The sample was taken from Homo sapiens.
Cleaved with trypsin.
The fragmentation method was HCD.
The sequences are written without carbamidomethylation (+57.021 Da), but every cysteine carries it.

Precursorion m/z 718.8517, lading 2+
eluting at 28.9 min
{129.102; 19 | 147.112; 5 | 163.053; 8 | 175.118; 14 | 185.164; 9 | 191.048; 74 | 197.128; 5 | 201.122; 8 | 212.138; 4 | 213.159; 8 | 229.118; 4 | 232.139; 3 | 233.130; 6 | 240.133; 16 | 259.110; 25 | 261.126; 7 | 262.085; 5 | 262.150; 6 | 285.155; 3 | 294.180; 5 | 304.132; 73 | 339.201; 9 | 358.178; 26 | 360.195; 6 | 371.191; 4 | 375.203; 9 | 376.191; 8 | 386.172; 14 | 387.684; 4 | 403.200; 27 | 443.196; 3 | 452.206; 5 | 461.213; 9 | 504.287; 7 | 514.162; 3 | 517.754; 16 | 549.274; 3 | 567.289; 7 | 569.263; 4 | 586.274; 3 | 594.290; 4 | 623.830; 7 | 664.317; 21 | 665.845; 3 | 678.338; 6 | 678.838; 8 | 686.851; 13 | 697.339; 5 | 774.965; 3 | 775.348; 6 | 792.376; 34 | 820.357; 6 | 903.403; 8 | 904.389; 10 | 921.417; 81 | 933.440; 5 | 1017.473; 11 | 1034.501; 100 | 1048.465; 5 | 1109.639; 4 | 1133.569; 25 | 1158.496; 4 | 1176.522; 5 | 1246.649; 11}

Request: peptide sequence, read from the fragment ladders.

Precursor m/z 718.8517, charge 2+, neutral mass 1435.689 Da.

From a start of water plus a proton (19.018), the y ions read from the C-terminal end:
y1 175.118: +156.100 = R
y2 262.150: +87.032 = S
y3 376.191: +114.041 = N
y4 504.287: +128.096 = K
y5 664.317: +160.030 = C(+57.02)
y6 792.376: +128.059 = Q
y7 921.417: +129.041 = E
y8 1034.501: +113.084 = L/I
y9 1133.569: +99.068 = V
y10 1246.649: +113.080 = L/I
From: last y ion; to: whole peptide (MH+); difference: 190.05 = M(+15.99) with the terminal +43.01

Take a proton (1.007) as the start and read the b series from the N-terminus:
b1 191.048: +190.041 = M(+15.99) with the terminal +43.01
b2 304.132: +113.084 = L/I
b3 403.200: +99.068 = V

The matched sequence, [Carbamyl]-M[Oxidation]LVIEQCKNSR, has a theoretical mass of 1435.691 Da. The steps do not tell L from I, so the letters chosen there are not shown by the ladders.

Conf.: 0.99
Peaks accounted for: {"a1": 163.053, "y1": 175.118, "internal LV-CO": 185.164, "b1": 191.048, "internal LV": 213.159, "b2-CH4SO": 240.133, "y2": 262.150, "b2": 304.132, "b3-CH4SO": 339.201, "y3-H2O": 358.178, "internal IEQ": 371.191, "a3": 375.203, "y3": 376.191, "y6-H2O++": 387.684, "b3": 403.200, "y7-H2O++": 452.206, "y7++": 461.213, "y4": 504.287, "y8++": 517.754, "y9++": 567.289, "y10++": 623.830, "y5": 664.317, "p-CH4SO++": 686.851, "y6-NH3": 775.348, "y6": 792.376, "y7-H2O": 903.403, "y7-NH3": 904.389, "y7": 921.417, "y8-NH3": 1017.473, "y8": 1034.501, "y9": 1133.569, "y10": 1246.649}